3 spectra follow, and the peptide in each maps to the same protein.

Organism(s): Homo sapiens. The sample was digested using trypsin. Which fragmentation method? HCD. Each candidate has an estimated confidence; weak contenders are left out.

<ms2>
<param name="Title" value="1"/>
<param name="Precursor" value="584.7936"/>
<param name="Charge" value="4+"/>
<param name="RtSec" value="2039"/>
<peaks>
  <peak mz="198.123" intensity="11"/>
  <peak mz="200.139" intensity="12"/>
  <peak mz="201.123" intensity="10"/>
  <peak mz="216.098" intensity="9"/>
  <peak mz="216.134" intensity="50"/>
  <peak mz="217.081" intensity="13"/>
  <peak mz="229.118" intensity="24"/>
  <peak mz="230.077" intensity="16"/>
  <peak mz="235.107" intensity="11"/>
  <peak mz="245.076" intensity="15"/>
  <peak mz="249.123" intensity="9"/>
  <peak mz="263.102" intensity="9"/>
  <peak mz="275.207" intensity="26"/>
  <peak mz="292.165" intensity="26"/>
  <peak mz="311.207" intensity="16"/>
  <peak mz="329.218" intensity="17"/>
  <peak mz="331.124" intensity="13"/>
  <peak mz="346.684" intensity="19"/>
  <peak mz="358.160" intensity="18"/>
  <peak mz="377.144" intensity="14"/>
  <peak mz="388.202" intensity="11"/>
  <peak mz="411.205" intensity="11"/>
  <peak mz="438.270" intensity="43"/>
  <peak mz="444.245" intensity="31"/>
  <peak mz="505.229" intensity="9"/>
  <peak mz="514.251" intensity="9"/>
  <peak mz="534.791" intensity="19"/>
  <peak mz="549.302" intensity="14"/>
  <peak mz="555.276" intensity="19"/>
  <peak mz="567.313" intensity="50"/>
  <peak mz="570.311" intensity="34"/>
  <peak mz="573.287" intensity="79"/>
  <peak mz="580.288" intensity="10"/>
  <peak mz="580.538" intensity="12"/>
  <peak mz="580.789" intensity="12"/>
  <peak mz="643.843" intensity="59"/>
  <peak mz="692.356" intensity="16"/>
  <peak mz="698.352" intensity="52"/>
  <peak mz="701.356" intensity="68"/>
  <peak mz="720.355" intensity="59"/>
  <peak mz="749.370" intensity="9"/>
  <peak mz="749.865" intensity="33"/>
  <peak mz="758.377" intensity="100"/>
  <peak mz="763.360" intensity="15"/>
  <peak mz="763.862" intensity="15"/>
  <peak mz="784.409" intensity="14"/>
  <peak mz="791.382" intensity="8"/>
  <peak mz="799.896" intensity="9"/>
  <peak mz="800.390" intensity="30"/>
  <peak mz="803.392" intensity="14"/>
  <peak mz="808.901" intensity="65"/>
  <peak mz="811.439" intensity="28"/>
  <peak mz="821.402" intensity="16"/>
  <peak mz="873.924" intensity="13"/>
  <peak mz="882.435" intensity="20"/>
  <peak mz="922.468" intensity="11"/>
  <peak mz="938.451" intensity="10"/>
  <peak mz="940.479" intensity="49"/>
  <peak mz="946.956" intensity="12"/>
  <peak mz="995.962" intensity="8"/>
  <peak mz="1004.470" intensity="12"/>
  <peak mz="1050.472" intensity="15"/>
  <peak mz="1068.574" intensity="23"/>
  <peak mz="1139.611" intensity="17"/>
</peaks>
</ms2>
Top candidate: SKLDEFTNDFAKELMEYKK
Posterior probability: 0.99
Could also be: n/a
Interpreted peaks:
198.12 → b2-H2O
200.14 → internal AK
201.12 → internal LD-CO
216.10 → internal TN
216.13 → b2
217.08 → internal DE-CO
229.12 → internal LD
230.08 → internal ND
235.11 → internal DF-CO
245.08 → internal DE
249.12 → internal FT
263.10 → internal DF
275.21 → y2
292.17 → internal YK
311.21 → b3-H2O
329.22 → b3
331.12 → internal TND
358.16 → internal LDE
377.14 → internal NDF
411.21 → b7 2+
438.27 → y3
444.25 → b4
505.23 → internal LDEF
534.79 → y8 2+
549.30 → y4-H2O
555.28 → b5-H2O
567.31 → y4
570.31 → y9 2+
573.29 → b5
580.29 → precursor-H2O 4+
580.54 → precursor-NH3 4+
580.79 → precursor-NH3 4+ M+1
643.84 → y10 2+
692.36 → y11-H2O 2+
698.35 → y5
701.36 → y11 2+
720.36 → b6
749.37 → y12-H2O 2+
749.87 → y12-NH3 2+
758.38 → y12 2+
763.36 → b13 2+
763.86 → b13 2+ M+1
799.90 → y13-H2O 2+
800.39 → y13-NH3 2+
803.39 → b7-H2O
808.90 → y13 2+
811.44 → y6
821.40 → b7
873.92 → y14-NH3 2+
882.44 → y14 2+
922.47 → y7-H2O
938.45 → y15-NH3 2+
940.48 → y7
946.96 → y15 2+
995.96 → y16-NH3 2+
1004.47 → y16 2+
1050.47 → b9
1068.57 → y8
1139.61 → y9

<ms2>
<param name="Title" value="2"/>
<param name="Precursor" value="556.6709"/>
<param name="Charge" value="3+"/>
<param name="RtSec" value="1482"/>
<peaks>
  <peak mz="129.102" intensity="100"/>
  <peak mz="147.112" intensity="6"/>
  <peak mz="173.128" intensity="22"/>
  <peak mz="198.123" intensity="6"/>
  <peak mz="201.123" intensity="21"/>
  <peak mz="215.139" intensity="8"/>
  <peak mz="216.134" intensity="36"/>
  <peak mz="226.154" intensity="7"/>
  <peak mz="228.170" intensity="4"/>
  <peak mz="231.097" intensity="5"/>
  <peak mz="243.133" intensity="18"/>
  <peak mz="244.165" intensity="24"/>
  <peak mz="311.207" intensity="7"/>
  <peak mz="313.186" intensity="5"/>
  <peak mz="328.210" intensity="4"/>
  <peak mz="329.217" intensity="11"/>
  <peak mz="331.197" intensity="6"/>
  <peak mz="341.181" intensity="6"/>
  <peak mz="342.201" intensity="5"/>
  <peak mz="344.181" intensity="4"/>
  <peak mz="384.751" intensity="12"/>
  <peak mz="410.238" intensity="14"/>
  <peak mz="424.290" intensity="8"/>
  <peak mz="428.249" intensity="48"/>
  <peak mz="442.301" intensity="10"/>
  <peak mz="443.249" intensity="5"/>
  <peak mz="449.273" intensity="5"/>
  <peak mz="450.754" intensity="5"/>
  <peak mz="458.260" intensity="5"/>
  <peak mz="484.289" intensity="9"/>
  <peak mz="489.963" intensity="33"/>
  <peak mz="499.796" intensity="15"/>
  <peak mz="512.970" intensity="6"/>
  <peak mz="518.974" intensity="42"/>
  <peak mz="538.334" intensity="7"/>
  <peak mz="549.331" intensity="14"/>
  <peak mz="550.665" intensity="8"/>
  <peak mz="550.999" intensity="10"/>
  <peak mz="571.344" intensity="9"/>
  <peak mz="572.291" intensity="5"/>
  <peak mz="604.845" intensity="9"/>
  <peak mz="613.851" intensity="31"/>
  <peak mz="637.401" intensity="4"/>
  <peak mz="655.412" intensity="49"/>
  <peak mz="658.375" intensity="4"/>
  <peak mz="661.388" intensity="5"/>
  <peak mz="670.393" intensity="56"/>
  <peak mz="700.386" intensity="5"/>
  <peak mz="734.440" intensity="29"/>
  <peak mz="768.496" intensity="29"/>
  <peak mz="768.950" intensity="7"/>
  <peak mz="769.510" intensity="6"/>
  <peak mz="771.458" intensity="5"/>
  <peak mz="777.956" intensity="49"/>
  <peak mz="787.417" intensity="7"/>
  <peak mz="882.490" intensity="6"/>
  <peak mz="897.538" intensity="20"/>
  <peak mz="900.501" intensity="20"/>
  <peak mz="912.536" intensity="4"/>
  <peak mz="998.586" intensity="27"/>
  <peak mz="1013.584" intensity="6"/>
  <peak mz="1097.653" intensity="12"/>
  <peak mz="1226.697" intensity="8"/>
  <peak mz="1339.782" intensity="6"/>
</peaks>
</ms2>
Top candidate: ISKLEVTEIVKPSPK
Posterior probability: 0.99
Could also be: n/a
Interpreted peaks:
129.10 → y1-H2O
147.11 → y1
173.13 → a2
198.12 → internal SK-H2O
201.12 → b2
215.14 → internal LE-CO
216.13 → internal SK
226.15 → y2-H2O
228.17 → internal VK
231.10 → internal TE
243.13 → internal LE
244.17 → y2
311.21 → b3-H2O
313.19 → y3-H2O
328.21 → y6 2+
329.22 → b3
331.20 → y3
342.20 → internal LEV
344.18 → internal TEI
384.75 → y7 2+
410.24 → y4-H2O
424.29 → b4-H2O
428.25 → y4
442.30 → b4
443.25 → internal LEVT
449.27 → y8 2+
450.75 → b8 2+
458.26 → internal SKLE
489.96 → y13 3+
499.80 → y9 2+
518.97 → y14 3+
538.33 → y5-H2O
549.33 → y10 2+
550.67 → precursor-H2O 3+
551.00 → precursor-H2O 3+ M+1
571.34 → b5
604.85 → y11-H2O 2+
613.85 → y11 2+
637.40 → y6-H2O
655.41 → y6
661.39 → y12-H2O 2+
670.39 → y12 2+
734.44 → y13 2+
768.50 → y7
768.95 → y14-H2O 2+
771.46 → b7
777.96 → y14 2+
882.49 → b8-H2O
897.54 → y8
900.50 → b8
998.59 → y9
1013.58 → b9
1097.65 → y10
1226.70 → y11
1339.78 → y12

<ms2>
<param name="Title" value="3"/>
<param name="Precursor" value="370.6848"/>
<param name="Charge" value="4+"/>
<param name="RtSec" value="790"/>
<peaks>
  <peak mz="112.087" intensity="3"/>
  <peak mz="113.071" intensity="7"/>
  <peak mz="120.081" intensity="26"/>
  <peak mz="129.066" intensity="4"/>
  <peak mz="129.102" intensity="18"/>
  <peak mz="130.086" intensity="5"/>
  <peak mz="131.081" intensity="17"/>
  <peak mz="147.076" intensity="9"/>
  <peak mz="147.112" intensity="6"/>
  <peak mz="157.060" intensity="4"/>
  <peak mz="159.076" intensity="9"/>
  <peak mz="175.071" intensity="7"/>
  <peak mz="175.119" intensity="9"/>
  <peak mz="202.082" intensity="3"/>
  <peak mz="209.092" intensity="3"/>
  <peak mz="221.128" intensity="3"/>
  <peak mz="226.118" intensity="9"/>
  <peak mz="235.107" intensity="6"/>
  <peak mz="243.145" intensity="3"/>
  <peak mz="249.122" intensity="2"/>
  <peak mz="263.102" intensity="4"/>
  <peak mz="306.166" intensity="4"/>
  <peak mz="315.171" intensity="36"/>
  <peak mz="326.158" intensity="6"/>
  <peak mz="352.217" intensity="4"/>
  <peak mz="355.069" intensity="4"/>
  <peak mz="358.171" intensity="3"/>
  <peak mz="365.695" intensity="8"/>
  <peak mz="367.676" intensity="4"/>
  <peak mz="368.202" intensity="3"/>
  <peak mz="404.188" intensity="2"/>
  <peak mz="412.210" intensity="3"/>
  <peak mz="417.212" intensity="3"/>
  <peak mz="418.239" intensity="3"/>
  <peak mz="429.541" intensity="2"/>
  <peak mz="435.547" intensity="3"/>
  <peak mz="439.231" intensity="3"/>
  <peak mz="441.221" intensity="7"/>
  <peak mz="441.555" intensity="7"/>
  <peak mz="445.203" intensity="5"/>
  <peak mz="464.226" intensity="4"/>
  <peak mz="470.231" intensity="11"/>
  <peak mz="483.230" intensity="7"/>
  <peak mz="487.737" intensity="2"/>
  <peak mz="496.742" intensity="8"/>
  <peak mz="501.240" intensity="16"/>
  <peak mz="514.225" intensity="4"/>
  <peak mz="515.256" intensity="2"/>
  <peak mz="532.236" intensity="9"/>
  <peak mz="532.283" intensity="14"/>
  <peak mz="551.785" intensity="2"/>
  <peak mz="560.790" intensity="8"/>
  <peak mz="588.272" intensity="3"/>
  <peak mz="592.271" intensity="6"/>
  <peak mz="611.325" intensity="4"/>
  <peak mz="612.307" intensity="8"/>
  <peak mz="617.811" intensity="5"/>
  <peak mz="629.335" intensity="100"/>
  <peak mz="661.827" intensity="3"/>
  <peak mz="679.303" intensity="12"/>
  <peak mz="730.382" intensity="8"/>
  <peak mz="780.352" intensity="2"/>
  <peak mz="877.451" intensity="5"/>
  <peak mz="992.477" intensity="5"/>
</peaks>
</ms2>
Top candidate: ASSNKDFTPNRDK
Posterior probability: 0.99
Could also be: n/a
Interpreted peaks:
112.09 → Imm-R-NH3
120.08 → Imm-F
129.10 → y1-H2O
130.09 → y1-NH3
131.08 → a2
147.08 → internal SS-CO
147.11 → y1
157.06 → internal SS-H2O
159.08 → b2
175.07 → internal SS
202.08 → internal SN
221.13 → internal FT-CO
235.11 → internal DF-CO
243.15 → internal NK
249.12 → internal FT
263.10 → internal DF
306.17 → y5-H2O 2+
315.17 → y5 2+
358.17 → internal NKD
365.70 → y6 2+
368.20 → internal PNR
412.21 → y10 3+
417.21 → internal SSNK
418.24 → y3
439.23 → y7 2+
441.22 → y11 3+
441.56 → y11 3+ M+1
445.20 → internal SNKD
470.23 → y12 3+
483.23 → internal PNRD
487.74 → y8-H2O 2+
496.74 → y8 2+
515.26 → y4-NH3
532.28 → y4
551.79 → y9-H2O 2+
560.79 → y9 2+
611.33 → y5-H2O
612.31 → y5-NH3
617.81 → y10 2+
629.34 → y5
730.38 → y6
877.45 → y7
992.48 → y8

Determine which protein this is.
E3 ubiquitin-protein ligase RBBP6 (RBBP6, Q7Z6E9).